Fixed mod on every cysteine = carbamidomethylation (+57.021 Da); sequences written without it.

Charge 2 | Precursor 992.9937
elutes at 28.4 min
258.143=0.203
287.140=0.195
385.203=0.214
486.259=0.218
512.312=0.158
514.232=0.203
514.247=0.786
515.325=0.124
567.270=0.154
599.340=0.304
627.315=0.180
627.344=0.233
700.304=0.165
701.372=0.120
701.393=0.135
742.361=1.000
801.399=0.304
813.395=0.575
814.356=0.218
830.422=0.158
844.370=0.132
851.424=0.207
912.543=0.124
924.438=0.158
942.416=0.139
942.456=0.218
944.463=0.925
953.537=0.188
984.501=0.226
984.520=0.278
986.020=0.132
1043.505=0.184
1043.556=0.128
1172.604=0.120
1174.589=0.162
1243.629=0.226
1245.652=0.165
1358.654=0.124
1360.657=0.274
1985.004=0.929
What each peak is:
a3 258.143
b4 385.203
b5 514.247
y5 515.325
a6 599.340
b6 627.344
y7 701.393
b7 742.361
b8 813.395
y8 830.422
b9-18 924.438
b9 942.456
y9 944.463
precursor-17^2 984.501
y10 1043.556
y11 1172.604
y12 1243.629
y13 1358.654
Possible sequences: {"DGLVELDAEVNEADLGGIR": "99%"}
Mods: none; Chemical formula: C83H137N23O33; Theoretical neutral mass: 1983.9749 Da; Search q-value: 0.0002; From protein: HlyD family secretion protein (CC_3196, Q9A3K7); Protein positions: 214-232; Precursor neutral mass: 1983.973 Da

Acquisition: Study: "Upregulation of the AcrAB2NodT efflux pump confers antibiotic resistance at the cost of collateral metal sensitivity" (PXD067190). Taxonomy: Caulobacter vibrioides. Conditions of this sample: material: whole cells (total protein fraction). The digestion used trypsin. These spectra were measured on timsTOF Pro.